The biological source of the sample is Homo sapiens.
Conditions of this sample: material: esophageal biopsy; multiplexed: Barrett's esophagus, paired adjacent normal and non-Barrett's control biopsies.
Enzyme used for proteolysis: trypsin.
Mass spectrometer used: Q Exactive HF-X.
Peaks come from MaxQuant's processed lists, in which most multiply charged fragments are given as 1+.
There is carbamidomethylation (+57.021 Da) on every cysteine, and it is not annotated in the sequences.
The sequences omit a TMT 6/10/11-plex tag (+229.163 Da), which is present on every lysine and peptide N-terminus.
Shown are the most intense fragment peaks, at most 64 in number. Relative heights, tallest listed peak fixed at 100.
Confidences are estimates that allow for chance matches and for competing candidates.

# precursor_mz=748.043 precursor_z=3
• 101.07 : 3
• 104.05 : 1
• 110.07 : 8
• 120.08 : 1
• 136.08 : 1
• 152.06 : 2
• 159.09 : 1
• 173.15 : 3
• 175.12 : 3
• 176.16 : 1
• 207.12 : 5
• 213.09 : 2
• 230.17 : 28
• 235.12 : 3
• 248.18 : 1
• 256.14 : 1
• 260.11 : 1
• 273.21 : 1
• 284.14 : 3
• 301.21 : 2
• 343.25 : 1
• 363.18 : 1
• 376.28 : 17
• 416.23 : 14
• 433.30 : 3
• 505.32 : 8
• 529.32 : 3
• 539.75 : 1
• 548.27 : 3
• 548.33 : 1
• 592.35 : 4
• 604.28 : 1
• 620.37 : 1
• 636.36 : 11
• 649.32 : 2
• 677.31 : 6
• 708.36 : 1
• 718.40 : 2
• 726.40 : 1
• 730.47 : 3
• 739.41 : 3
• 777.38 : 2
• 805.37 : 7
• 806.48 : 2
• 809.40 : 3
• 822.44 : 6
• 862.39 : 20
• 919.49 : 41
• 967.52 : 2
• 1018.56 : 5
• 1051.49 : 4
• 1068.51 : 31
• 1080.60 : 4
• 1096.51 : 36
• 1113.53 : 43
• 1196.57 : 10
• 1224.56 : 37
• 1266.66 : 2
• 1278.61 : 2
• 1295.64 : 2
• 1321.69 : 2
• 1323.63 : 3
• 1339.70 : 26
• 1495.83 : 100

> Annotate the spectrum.
  376.28 y1
  505.32 y2
  636.36 y3
  822.44 y4
  919.49 y5
  1018.56 y6
  548.27 b3
  677.31 b4
  805.37 b5
  862.39 b6
  1096.51 b8
  1224.56 b9
  1323.63 b10
  1266.66 y8-NH3
  539.75 b8-H2O++
  604.28 b9-NH3++
  649.32 a4
  777.38 a5
  1068.51 a8
  1196.57 a9
  1295.64 a10
  363.18 internal PHQ
  101.07 imm. Q
  104.05 imm. M
  110.07 imm. H
  159.09 imm. W
  230.17 whole tag

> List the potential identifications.
GTCEQGPHQVPWMEK (prob. 99%)

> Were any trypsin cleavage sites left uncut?
Count: 0.

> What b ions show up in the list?
b3, b4, b5, b6, b8, b9 and b10.

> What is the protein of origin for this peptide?
Progranulin (GRN, P28799), residues 333 to 347.

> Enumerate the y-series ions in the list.
y1, y2, y3, y4, y5 and y6.